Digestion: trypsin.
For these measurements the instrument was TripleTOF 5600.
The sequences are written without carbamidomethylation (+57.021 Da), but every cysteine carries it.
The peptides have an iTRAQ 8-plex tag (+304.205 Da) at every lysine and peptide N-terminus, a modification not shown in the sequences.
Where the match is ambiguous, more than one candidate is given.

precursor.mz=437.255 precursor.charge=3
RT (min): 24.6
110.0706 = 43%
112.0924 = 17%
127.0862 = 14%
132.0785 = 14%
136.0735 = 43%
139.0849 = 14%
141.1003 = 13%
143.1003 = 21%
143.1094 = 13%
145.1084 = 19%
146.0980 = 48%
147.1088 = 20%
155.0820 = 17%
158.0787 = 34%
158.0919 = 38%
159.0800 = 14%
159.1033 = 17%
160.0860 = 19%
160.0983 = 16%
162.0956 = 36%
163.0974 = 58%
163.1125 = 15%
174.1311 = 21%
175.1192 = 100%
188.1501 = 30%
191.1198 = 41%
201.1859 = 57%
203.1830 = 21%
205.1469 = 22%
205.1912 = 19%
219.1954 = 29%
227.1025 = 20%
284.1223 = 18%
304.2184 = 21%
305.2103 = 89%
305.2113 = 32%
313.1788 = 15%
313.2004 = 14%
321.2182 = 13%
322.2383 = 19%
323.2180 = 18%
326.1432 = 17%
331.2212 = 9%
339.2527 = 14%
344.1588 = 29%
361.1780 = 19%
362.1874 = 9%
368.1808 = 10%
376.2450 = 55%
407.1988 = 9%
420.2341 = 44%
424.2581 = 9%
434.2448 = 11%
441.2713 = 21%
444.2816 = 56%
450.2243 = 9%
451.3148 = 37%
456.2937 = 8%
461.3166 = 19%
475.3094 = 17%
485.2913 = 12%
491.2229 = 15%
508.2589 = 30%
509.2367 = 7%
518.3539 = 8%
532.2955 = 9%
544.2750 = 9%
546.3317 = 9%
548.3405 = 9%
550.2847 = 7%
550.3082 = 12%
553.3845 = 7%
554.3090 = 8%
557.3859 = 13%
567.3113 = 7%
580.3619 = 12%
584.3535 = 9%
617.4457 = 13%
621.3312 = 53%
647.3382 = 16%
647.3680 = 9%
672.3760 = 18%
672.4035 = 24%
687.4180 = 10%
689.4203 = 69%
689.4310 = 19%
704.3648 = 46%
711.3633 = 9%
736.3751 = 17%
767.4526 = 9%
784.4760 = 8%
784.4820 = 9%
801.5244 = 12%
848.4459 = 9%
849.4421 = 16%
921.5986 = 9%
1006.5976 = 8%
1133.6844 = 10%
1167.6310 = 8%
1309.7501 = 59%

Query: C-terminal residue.
R, arginine.

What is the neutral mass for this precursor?
Neutral mass: 1308.743 Da; formula: (m/z − 1.00728) × 3.

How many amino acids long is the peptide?
8 amino acid residues.

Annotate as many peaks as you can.
175.1192 is y1, 361.1780 is y3, 508.2589 is y4, 621.3312 is y5, 736.3751 is y6, 849.4421 is y7, 461.3166 is b1, 689.4203 is b3, 1006.5976 is b6, 158.0919 is y1-NH3, 344.1588 is y3-NH3, 491.2229 is y4-NH3, 672.4035 is b3-NH3, 1309.7501 is parent, 305.2113 is intact tag

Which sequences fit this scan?
RLDLFGER
How sure: near certain, 99%